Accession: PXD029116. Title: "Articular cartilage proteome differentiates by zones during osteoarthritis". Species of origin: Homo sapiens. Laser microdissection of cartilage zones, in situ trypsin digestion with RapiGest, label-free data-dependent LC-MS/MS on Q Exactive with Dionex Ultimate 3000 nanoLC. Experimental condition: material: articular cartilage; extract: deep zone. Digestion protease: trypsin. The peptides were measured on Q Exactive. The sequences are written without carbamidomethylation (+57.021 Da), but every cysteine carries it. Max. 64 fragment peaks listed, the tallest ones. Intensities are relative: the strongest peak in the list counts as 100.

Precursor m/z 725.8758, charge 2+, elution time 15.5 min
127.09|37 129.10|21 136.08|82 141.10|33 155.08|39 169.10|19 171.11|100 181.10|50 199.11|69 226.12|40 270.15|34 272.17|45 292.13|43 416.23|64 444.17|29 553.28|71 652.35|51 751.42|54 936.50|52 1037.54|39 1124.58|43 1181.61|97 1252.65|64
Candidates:
1. TPAGSTGQVVHGSPR (0.99)
Formula: C60H99N21O21
Theoretical neutral mass: 1449.7324 Da
Precursor mass error: +3.2 ppm
Matched intensity: 79%
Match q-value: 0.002
Protein match: Cartilage intermediate layer protein 1 (CILP, O75339)
Residues: 100-114
Organism: Homo sapiens
Cleavage: one end was not made by the enzyme
Order taken from the database: T1-P2, G7-Q8, G12-S13, P14-R15
Assignments:
127.09|37(?) 129.10|21(?) 136.08|82(?) 141.10|33(internal PA-28) 155.08|39(?) 169.10|19(internal PA) 171.11|100(a2) 181.10|50(b2-18) 199.11|69(b2) 226.12|40(internal PAG) 270.15|34(b3) 272.17|45(y2) 292.13|43(?) 416.23|64(y4) 444.17|29(?) 553.28|71(y5) 652.35|51(y6) 751.42|54(y7) 936.50|52(y9) 1037.54|39(y10) 1124.58|43(y11) 1181.61|97(y12) 1252.65|64(y13)